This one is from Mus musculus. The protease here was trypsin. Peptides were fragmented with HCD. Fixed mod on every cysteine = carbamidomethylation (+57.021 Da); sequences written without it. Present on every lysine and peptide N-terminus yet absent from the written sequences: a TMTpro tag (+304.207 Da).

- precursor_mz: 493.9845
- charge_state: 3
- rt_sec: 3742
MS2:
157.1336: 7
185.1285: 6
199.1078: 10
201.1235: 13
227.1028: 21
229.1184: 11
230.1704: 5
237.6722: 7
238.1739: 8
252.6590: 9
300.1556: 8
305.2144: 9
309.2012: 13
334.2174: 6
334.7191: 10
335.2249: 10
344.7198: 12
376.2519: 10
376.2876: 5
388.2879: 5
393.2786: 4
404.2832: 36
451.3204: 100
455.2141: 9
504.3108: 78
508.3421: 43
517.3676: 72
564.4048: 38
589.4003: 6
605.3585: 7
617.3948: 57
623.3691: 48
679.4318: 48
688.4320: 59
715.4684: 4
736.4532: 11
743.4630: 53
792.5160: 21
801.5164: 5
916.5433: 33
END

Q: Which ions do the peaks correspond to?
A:
157.1336 internal-IA-CO
185.1285 internal-IA
201.1235 internal-LD-CO
229.1184 internal-LD
300.1556 internal-ALD
305.2144 intact tag
376.2519 b1
451.3204 y1
504.3108 b2
564.4048 y2
589.4003 a3
617.3948 b3
679.4318 y3
688.4320 b4
792.5160 y4
801.5164 b5
916.5433 b6

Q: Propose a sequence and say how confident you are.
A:
1. AQIALDIK, confident

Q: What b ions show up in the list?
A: b1, b2, b3, b4, b5 and b6.

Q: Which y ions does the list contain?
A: y1, y2, y3 and y4.

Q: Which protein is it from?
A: Exosome RNA helicase MTR4 (Mtrex, Q9CZU3), residues 824 to 831.